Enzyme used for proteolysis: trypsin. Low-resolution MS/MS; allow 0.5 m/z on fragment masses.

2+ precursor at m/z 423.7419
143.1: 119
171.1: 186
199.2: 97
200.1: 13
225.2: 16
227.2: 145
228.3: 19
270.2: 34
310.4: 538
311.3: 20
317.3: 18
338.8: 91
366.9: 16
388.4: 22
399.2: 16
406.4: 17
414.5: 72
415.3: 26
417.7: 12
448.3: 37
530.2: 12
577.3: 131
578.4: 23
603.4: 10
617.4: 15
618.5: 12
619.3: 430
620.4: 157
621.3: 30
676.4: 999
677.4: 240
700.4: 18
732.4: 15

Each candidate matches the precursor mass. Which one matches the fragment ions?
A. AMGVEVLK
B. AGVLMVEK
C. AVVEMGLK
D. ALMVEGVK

C, i.e. AVVEMGLK.

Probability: 99%
Annotation:
* 448.3 = y4
* 577.3 = y5
* 676.4 = y6
* 338.8 = y6++
* 388.4 = y7++
* 171.1 = b2
* 270.2 = b3
* 399.2 = b4
* 700.4 = b7
* 143.1 = a2
* 578.4 = y5 13C
* 677.4 = y6 13C